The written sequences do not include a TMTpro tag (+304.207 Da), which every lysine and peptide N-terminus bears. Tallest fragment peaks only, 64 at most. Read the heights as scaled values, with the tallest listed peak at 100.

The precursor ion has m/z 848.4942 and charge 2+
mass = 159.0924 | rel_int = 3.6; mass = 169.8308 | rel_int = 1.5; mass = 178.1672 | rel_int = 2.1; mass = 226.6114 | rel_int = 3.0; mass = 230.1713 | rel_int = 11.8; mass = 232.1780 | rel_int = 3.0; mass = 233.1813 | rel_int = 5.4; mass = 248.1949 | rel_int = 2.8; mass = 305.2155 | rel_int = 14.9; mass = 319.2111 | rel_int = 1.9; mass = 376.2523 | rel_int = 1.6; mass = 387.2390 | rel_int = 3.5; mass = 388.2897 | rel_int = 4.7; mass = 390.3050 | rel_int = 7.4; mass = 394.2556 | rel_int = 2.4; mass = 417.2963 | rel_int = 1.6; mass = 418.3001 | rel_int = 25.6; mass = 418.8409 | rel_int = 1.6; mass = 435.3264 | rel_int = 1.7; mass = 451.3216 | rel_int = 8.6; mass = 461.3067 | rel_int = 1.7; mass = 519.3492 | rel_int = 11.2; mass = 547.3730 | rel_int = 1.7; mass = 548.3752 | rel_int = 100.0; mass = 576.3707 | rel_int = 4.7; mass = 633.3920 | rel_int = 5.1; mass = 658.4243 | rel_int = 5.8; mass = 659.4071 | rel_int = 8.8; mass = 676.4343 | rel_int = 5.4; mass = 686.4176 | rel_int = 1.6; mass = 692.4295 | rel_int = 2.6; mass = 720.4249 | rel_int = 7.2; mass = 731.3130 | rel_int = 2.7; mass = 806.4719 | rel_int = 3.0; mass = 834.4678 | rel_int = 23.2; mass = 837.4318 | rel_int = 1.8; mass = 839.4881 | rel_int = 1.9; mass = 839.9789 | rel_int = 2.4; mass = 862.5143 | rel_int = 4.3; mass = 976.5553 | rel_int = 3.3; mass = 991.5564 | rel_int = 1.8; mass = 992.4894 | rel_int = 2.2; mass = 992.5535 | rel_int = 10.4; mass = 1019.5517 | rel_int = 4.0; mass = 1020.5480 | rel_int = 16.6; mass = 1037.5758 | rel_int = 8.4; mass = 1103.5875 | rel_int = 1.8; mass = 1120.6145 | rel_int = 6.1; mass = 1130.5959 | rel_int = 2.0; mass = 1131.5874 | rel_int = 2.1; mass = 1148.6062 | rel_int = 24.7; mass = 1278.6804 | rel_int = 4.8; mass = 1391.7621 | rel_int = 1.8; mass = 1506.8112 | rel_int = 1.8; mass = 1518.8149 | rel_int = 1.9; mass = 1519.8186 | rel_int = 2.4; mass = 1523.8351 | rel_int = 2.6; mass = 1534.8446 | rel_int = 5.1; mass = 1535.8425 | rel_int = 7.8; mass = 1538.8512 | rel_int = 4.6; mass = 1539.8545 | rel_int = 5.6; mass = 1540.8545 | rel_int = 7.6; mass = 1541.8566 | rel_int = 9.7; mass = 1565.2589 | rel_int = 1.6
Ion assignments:
y1: 451.3216
y2: 548.3752
y3: 676.4343
y4: 862.5143
y5: 976.5553
y7: 1120.6145
y9: 1278.6804
b1: 418.3001
b2: 519.3492
b3: 576.3707
b4: 633.3920
b5: 720.4249
b6: 834.4678
b7: 1020.5480
b8: 1148.6062
y3-H2O: 658.4243
y3-NH3: 659.4071
y7-NH3: 1103.5875
b8-H2O: 1130.5959
b8-NH3: 1131.5874
a1: 390.3050
a5: 692.4295
a6: 806.4719
a7: 992.5535
precursor-H2O^2: 839.4881
precursor-NH3^2: 839.9789
imm(W): 159.0924
whole tag: 305.2155
Likeliest peptide: LTGGSNWQPK, probability 0.99
Calculated mass: 1694.9601 Da
Mass error: +8.1 ppm
Bonds covered: 9 of 9
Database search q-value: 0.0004
Protein: Phosphatidylinositol-binding clathrin assembly protein (Picalm, Q7M6Y3)
Location: 572-581
Measured neutral mass: 1694.974 Da
Residues whose order the peaks leave open: none

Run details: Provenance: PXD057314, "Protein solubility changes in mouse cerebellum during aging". The sample originates from Mus musculus. Recorded for this sample: run type: fraction series; material: cerebellum; fraction: 20. enzyme=trypsin. The instrument was Orbitrap Exploris 480, and the fragmentation method was HCD.